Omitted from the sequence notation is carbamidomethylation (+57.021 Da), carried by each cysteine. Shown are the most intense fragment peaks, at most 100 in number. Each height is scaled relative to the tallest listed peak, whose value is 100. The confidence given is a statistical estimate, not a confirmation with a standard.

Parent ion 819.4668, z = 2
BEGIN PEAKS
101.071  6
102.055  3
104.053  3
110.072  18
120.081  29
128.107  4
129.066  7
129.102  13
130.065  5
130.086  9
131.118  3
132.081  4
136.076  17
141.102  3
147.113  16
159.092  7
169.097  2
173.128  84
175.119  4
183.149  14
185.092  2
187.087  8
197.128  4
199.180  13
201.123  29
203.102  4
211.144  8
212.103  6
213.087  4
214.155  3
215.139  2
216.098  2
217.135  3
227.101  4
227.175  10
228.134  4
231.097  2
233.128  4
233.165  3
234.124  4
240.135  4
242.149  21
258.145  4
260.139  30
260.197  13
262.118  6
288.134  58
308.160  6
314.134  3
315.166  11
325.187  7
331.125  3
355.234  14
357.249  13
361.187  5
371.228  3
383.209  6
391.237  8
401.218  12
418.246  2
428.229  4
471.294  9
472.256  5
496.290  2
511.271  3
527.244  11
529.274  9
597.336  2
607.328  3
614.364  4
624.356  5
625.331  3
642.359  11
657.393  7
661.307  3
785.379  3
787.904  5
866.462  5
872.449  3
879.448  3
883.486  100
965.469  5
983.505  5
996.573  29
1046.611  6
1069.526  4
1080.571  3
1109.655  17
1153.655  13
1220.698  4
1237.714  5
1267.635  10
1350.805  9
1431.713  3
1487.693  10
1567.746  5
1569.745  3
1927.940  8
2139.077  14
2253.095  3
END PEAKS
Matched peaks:
101.071	Q immonium
102.055	E immonium
129.102	y1-H2O+
130.086	y1-NH3+
147.113	y1+
159.092	W immonium
260.139	a2+
260.197	y2+
288.134	b2+
314.134	PES internal
325.187	NPL internal
355.234	LQL internal
357.249	y3+
383.209	b3-H2O+
401.218	b3+
428.229	WLQ internal
471.294	y4+
511.271	b4-H2O+
527.244	PESVN internal
529.274	b4+
614.364	a5+
624.356	b5-H2O+
625.331	b5-NH3+
642.359	b5+
657.393	y6+
866.462	y8-NH3+
883.486	y8+
996.573	y9+
1109.655	y10+
1220.698	y11-NH3+
1237.714	y11+
1350.805	y12+
Candidates, best first:
  TWLQLIPESVNPLK [99%]
Monoisotopic mass: 1636.9188 Da; Precursor mass error: +0.1 ppm; Share of listed intensity explained: 46%; Bonds covered: 10 of 13; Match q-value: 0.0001; Measured neutral mass: 1636.919 Da

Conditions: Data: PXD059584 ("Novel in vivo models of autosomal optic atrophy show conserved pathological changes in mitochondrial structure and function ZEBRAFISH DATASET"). Species: Danio rerio. The study tests how loss of Opa1, the gene behind autosomal optic atrophy, affects mitochondrial proteins in vivo, using zebrafish opa1 crispant larvae. Heads of opa1 crispant and buffer-injected control larvae at about 123 hours post fertilisation were compared by label-free proteomics. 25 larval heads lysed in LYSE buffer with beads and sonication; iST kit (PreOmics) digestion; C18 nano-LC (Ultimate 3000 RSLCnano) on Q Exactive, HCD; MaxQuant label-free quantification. Sample details: material: larval heads. The peptides come from proteins digested with trypsin. Source instrument: Q Exactive. Fragments with a clear isotope pattern were recalculated as singly charged ions.